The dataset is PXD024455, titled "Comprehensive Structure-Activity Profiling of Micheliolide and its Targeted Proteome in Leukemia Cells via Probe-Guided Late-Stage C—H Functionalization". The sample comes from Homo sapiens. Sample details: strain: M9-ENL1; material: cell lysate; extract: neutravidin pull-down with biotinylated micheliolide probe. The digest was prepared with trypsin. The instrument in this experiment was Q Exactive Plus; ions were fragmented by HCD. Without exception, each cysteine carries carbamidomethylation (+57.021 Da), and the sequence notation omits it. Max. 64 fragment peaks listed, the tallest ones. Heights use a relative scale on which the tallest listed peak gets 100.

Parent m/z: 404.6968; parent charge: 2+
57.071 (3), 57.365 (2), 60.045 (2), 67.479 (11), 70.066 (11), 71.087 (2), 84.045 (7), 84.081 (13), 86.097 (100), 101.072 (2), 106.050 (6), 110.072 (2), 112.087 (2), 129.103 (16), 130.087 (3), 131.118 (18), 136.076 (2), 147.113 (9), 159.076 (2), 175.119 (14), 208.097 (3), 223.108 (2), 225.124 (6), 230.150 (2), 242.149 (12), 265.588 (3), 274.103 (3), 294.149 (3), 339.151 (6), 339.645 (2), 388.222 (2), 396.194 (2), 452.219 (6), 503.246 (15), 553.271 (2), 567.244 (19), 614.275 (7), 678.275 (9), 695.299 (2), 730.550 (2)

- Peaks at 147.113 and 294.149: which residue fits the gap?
  The residue matching the gap of 147.036 is methionine (M) with oxidation, residue mass 147.035.

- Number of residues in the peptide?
  7 residues.

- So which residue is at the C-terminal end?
  K = lysine.

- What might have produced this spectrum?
  LQDSAM[Oxidation]K
Certainty: 99%
Other possibilities: n/a

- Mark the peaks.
    86.097 imm. L/I
  567.244 y5
  129.103 y1-H2O
  503.246 y5-CH4SO
  84.081 imm. K-NH3
  242.149 b2
  147.113 y1
  678.275 y6-NH3
  84.045 imm. Q-NH3
  452.219 y4
  225.124 b2-NH3
  339.151 y6-H2O(2+)
  294.149 y2
  130.087 y1-NH3
  274.103 int DSA
  60.045 imm. S
  101.072 imm. Q
  695.299 y6
  230.150 y2-CH4SO
  339.645 y6-NH3(2+)
  388.222 y4-CH4SO
  159.076 int SA

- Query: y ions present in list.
  y1, y2, y4, y5 and y6.